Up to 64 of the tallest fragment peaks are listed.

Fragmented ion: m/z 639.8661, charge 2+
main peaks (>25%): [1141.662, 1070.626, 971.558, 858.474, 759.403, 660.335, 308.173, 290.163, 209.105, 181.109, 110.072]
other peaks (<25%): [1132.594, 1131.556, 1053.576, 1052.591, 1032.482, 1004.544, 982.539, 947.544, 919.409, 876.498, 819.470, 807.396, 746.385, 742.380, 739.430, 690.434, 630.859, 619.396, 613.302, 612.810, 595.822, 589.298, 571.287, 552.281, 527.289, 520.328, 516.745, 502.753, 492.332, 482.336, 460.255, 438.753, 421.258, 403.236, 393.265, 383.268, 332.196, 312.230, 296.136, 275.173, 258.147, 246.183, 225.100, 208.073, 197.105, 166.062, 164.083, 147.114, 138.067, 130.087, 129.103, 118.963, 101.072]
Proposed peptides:
1) HAVIVVAEGAGQK | 99%
Molecular formula: C56H95N17O17; Mass error: +6.6 ppm; Matched intensity: 86%; Backbone bonds with an ion: 12 of 12; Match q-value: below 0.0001; Observed mass: 1277.718 Da
Assignments:
147.114  y1+
275.173  y2+
332.196  y3+
403.236  y4+
460.255  y5+
589.298  y6+
660.335  y7+
759.403  y8+
858.474  y9+
971.558  y10+
1070.626  y11+
1141.662  y12+
209.105  b2+
308.173  b3+
421.258  b4+
520.328  b5+
619.396  b6+
690.434  b7+
819.470  b8+
876.498  b9+
438.753  b9++
947.544  b10+
129.103  y1-H2O+
130.087  y1-NH3+
258.147  y2-NH3+
571.287  y6-H2O+
742.380  y8-NH3+
290.163  b3-H2O+
181.109  a2+
393.265  a4+
492.332  a5+
630.859  p-H2O++
312.230  internal VIV
383.268  internal AVIV
101.072  imm(Q)
110.072  imm(H)

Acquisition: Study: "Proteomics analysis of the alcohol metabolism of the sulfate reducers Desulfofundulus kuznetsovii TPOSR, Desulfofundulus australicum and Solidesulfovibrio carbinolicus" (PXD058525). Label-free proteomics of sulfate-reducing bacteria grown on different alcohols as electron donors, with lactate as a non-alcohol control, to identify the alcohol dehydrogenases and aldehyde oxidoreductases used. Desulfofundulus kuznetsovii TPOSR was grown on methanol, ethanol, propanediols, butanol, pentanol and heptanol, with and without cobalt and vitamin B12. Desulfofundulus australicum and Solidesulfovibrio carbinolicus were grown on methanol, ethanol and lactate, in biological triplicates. Sample details: material: cells; genotype: wild type; treatment: electron donor: methanol; dose: 20 mM; medium: sulfate basal medium with cobalt and vitamin B12; time: mid-exponential phase. The digesting enzyme was trypsin. Instrument used: Orbitrap Exploris 480. Fragmentation used: HCD.